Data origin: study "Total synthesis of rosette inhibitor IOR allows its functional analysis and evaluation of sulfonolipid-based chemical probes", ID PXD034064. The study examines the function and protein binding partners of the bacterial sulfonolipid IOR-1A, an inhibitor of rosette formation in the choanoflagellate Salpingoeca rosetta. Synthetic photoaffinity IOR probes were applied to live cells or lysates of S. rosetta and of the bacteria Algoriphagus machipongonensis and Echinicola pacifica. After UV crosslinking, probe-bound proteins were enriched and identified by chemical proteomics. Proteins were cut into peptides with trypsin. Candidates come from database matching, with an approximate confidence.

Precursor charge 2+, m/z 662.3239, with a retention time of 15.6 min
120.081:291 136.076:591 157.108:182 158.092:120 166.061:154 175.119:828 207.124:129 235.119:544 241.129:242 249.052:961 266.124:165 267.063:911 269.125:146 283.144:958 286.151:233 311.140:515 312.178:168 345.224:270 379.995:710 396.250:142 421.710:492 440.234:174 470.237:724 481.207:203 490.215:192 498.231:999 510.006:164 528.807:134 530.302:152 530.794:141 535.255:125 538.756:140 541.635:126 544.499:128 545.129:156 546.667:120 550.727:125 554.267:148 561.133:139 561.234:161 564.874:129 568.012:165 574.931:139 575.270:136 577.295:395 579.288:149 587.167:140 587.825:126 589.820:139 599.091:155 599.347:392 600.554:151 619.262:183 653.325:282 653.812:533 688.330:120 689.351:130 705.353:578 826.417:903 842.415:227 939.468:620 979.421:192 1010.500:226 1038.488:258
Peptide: REPDHGTGEIGR
Match confidence: highly likely
Alternative assignments: none in contention
Mods: none
Calculated monoisotopic mass: 1322.6327 Da
Matched intensity: 33%
Bond coverage: 5 of 11
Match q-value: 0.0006
Organism: Salpingoeca rosetta
Measured neutral mass: 1322.633 Da
Order taken from the database: R1-E2, P3-D4, G6-E9, I10-G11
Fragment assignments:
y1-H2O: 157.108
y1-NH3: 158.092
y1: 175.119
b2-NH3: 269.125
b2: 286.151
y3: 345.224
a4: 470.237
b4-NH3: 481.207
b9^2: 490.215
b4: 498.231
b11^2: 575.270
precursor-H2O^2: 653.325
precursor-NH3^2: 653.812
y7: 689.351
y8: 826.417
b9: 979.421
y10: 1038.488